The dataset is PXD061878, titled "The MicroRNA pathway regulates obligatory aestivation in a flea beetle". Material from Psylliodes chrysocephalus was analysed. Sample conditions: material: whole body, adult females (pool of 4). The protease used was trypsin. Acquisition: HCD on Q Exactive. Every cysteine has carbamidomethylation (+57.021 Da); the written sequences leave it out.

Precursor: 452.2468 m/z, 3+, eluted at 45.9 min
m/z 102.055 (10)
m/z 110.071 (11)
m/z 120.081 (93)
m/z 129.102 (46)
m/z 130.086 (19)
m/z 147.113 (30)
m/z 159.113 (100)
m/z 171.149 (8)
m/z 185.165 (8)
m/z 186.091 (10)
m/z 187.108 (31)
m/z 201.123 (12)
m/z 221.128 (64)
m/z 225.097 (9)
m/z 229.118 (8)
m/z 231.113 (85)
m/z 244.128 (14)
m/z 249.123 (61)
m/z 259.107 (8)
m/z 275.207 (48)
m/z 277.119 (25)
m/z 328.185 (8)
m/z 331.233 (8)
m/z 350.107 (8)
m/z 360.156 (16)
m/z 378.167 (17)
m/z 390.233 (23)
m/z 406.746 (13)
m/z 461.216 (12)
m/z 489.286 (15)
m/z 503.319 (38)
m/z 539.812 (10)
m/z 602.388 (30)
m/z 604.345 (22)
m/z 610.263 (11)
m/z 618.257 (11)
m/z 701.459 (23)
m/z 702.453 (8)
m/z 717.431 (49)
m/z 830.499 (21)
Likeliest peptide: EFTFEVVIDKK, secure, 99%
Chemical formula: C64H99N13O19 | Calculated monoisotopic mass: 1353.7180 Da | Bond coverage: 9 of 10 | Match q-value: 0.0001 | Measured neutral mass: 1353.719 Da | Order not fixed by the main ion series: E1-F2
Identified fragments:
m/z 102.055 (10) a1
m/z 110.071 (11) none
m/z 120.081 (93) Imm-F
m/z 129.102 (46) y1-H2O
m/z 130.086 (19) y1-NH3
m/z 147.113 (30) y1
m/z 159.113 (100) none
m/z 171.149 (8) none
m/z 185.165 (8) none
m/z 186.091 (10) none
m/z 187.108 (31) y3-NH3++
m/z 201.123 (12) int EV-CO
m/z 221.128 (64) none
m/z 225.097 (9) none
m/z 229.118 (8) int EV
m/z 231.113 (85) none
m/z 244.128 (14) int DK
m/z 249.123 (61) a2
m/z 259.107 (8) b2-H2O
m/z 275.207 (48) y2
m/z 277.119 (25) b2
m/z 328.185 (8) int EVV
m/z 331.233 (8) none
m/z 350.107 (8) none
m/z 360.156 (16) b3-H2O
m/z 378.167 (17) b3
m/z 390.233 (23) y3
m/z 406.746 (13) y7-H2O++
m/z 461.216 (12) none
m/z 489.286 (15) y8++
m/z 503.319 (38) y4
m/z 539.812 (10) y9++
m/z 602.388 (30) y5
m/z 604.345 (22) y10-H2O++
m/z 610.263 (11) none
m/z 618.257 (11) none
m/z 701.459 (23) y6
m/z 702.453 (8) none
m/z 717.431 (49) none
m/z 830.499 (21) y7